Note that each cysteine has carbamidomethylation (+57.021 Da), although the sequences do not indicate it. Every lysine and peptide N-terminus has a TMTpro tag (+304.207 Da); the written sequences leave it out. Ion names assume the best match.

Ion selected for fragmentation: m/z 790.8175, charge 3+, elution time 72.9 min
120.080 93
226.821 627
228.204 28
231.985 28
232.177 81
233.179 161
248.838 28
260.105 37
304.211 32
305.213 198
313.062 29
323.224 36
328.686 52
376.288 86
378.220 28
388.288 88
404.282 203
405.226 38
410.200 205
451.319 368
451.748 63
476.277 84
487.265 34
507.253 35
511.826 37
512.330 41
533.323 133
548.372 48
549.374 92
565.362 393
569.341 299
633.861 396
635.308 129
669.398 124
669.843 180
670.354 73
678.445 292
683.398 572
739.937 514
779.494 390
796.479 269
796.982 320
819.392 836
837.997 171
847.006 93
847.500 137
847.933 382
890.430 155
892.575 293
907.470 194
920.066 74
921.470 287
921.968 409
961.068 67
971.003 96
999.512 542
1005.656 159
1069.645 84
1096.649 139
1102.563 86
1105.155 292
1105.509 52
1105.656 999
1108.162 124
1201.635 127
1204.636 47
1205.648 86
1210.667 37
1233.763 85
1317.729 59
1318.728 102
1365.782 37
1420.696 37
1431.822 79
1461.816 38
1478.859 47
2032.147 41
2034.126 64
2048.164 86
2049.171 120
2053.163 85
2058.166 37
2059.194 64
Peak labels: 451.319 y(1); 565.362 y(2); 678.445 y(3); 779.494 y(4); 892.575 y(5); 1005.656 y(6); 1233.763 y(8); 404.282 b(1); 533.323 b(2); 511.826 b(4)²⁺; 569.341 b(5)²⁺; 633.861 b(6)²⁺; 1365.782 b(7); 683.398 b(7)²⁺; 1478.859 b(8); 739.937 b(8)²⁺; 796.479 b(9)²⁺; 847.006 b(10)²⁺; 837.997 b(10)-H2O²⁺; 376.288 a(1); 305.213 intact tag; 512.330 b(4)²⁺ iso1; 796.982 b(9)²⁺ iso1; 847.500 b(10)²⁺ iso1
Best candidate: VQ[Deamidated]GKDEVILTLNK [secure]
Molecular formula: C88[13C]21H187N19[15N]6O31; Monoisotopic mass: 2369.4351 Da; Error: -1.9 ppm; Backbone bonds with an ion: 11 of 12; Observed mass: 2369.431 Da

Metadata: The peptides come from proteins digested with trypsin. MS instrument: Orbitrap Fusion Lumos.